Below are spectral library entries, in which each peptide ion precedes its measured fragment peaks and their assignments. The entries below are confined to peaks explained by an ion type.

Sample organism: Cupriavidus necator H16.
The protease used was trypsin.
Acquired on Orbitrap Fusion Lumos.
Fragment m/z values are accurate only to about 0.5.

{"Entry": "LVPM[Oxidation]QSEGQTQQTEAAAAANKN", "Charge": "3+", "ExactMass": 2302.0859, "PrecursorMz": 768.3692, "MZ": [185.1, 375.2, 446.3, 517.2, 588.3, 599.4, 659.3, 663.5, 730.3, 752.2, 801.2, 858.2, 859.4, 960.4, 961.2, 986.4, 1046.3, 1087.3, 1088.3, 1216.3, 1343.6], "abundance": [0.772, 0.488, 0.809, 0.623, 0.664, 0.256, 0.613, 0.249, 0.969, 0.221, 0.287, 0.565, 1.000, 0.724, 0.443, 0.260, 0.341, 0.298, 0.834, 0.238, 0.311], "ann": ["a2", "y3", "y4", "y5", "y6", "b11-H2O^2", "y7", "b12-H2O^2", "y8", "y15^2", "b7", "b8 or b16^2", "y9", "y10", "y10 iso1", "b9", "y20^2", "b10", "y11", "y12", "b12"]}
Confidence: 99%

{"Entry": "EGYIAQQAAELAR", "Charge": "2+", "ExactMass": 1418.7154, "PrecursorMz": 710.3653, "MZ": [136.0, 157.1, 168.9, 175.1, 187.0, 246.1, 332.0, 350.0, 435.2, 488.0, 506.2, 516.2, 559.3, 630.2, 645.1, 758.4, 886.4, 957.4, 958.4, 1070.5, 1245.6], "abundance": [0.319, 0.052, 0.076, 0.117, 0.137, 0.043, 0.055, 0.205, 0.125, 0.082, 0.060, 0.094, 0.114, 0.277, 0.038, 0.202, 0.389, 1.000, 0.091, 0.064, 0.067], "ann": ["Imm-Y", "y1-H2O", "b2-H2O", "y1", "b2", "y2", "b3-H2O", "b3", "a4", "y4", "a5", "b5-H2O", "y5", "y6", "b6-NH3", "y7", "y8", "y9", "y9 iso1", "y10", "b12"]}
Confidence: 99%

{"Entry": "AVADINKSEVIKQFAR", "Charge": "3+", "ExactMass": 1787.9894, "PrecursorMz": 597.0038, "MZ": [143.0, 171.0, 175.0, 242.0, 356.9, 393.1, 431.2, 470.2, 516.8, 521.2, 540.3, 573.4, 591.2, 603.2, 631.3, 649.3, 650.2, 660.3, 698.8, 716.8, 762.4, 763.6, 774.3, 810.3, 859.8, 861.4, 928.4, 990.3, 1077.5, 1078.4, 1140.6, 1205.6], "abundance": [0.941, 0.521, 0.125, 0.139, 0.317, 0.117, 0.058, 0.089, 0.246, 0.070, 0.413, 0.258, 0.091, 0.222, 0.060, 0.317, 0.056, 0.363, 0.060, 0.270, 0.207, 0.066, 0.399, 1.000, 0.143, 0.096, 0.095, 0.085, 0.307, 0.152, 0.063, 0.058], "ann": ["a2", "b2", "y1", "b3", "b7^2 or b4", "y3", "y7^2", "b5", "y13^3", "y4", "y14^3", "y15^3", "prec-H2O^3", "y10^2", "y5-H2O", "y5", "y5 iso1", "y11^2", "b13^2", "y12^2", "y6", "y6 iso1", "y13^2", "y14^2", "y15^2", "y7", "b9", "y8", "y9", "y9 iso1", "b11", "y10"]}
Confidence: 99%

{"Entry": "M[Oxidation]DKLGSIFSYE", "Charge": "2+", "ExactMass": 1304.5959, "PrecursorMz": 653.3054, "MZ": [135.9, 148.0, 245.0, 311.1, 630.3, 648.1, 745.3, 761.5, 977.3, 995.4], "abundance": [1.000, 0.244, 0.159, 0.747, 0.195, 0.179, 0.135, 0.142, 0.188, 0.238], "ann": ["Imm-Y", "y1", "b2-H2O", "y2", "b6-H2O", "b6", "y6", "b7", "b9-H2O", "b9"]}
Confidence: 90%

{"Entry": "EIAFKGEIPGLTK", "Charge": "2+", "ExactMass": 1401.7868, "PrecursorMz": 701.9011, "MZ": [129.0, 147.1, 215.1, 231.0, 242.9, 248.1, 296.0, 314.1, 433.1, 471.8, 515.2, 545.6, 580.7, 628.5, 646.3, 692.7, 775.4, 814.3, 815.4, 942.4, 1089.6, 1160.5], "abundance": [0.470, 0.220, 0.614, 0.175, 0.185, 0.300, 0.350, 0.482, 0.238, 0.190, 0.536, 0.349, 0.183, 0.238, 0.395, 0.929, 0.506, 1.000, 0.273, 0.687, 0.246, 0.600], "ann": ["y1-H2O", "y1", "a2", "y2-NH3", "b2", "y2", "b3-H2O", "b3", "a4", "y9^2", "y5", "y10^2", "y11^2", "y6 or y12-H2O^2", "b6", "prec-H2O^2", "b7", "y8", "y8 iso1", "y9", "y10", "y11"]}
Confidence: 99%

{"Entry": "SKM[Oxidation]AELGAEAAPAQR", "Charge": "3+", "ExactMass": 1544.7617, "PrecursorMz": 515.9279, "MZ": [199.0, 236.0, 303.0, 374.2, 416.2, 454.2, 471.2, 472.1, 538.1, 542.2, 543.2, 563.1, 613.3, 733.3, 742.3, 804.3, 933.3, 934.3, 1004.5, 1075.4], "abundance": [0.050, 0.401, 0.098, 0.091, 0.164, 0.122, 1.000, 0.224, 0.041, 0.237, 0.102, 0.107, 0.260, 0.066, 0.119, 0.104, 0.186, 0.047, 0.058, 0.056], "ann": ["b2-NH3", "y4^2", "y2", "y3", "b4-H2O", "y4-NH3", "y4", "y4 iso1", "b11^2", "y5", "y5 iso1", "b5", "y6", "b7", "y7", "b8", "b9", "b9 iso1", "b10", "b11"]}
Confidence: 99%